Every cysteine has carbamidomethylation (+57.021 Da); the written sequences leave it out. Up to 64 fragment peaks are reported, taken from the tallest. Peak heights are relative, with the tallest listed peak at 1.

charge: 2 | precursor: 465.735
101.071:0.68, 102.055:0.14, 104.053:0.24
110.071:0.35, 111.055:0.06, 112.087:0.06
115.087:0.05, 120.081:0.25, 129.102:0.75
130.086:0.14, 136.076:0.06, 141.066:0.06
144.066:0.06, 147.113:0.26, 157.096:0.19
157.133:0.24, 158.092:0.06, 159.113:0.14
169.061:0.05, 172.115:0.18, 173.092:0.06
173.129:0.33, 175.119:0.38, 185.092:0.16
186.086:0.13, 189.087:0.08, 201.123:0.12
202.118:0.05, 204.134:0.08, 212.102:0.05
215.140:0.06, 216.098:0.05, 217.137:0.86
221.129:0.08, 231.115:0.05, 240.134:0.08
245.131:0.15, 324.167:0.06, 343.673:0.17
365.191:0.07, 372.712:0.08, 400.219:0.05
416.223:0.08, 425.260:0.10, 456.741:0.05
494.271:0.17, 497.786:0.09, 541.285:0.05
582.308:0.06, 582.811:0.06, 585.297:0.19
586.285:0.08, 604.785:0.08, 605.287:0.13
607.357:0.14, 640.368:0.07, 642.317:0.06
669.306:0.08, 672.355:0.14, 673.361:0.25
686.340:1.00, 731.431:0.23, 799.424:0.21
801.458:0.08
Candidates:
- MITCHLR: strong
Mods: only the fixed ones; Elemental formula: C38H67N13O10S2; Calculated monoisotopic mass: 929.4575 Da; Intensity explained: 37%; Bonds covered: 5 of 6; Precursor neutral mass: 929.455 Da; Order taken from the database: H5-L6
Fragment matches: 104.05: imm(M), 110.07: imm(H), 112.09: imm(R-NH3), 158.09: y1-NH3+, 175.12: y1+, 217.14: a2+, 245.13: b2+, 343.67: y5++, 400.22: y6++, 425.26: y3+, 585.30: y4+, 669.31: y5-NH3+, 686.34: y5+, 799.42: y6+

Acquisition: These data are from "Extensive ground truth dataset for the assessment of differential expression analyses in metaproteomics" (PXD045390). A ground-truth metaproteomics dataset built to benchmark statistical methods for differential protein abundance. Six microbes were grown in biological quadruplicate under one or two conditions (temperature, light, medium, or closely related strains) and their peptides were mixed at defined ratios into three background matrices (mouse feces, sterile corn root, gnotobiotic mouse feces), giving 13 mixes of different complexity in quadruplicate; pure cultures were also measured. Protease for the digest: trypsin. Setup: Orbitrap Exploris 480, HCD.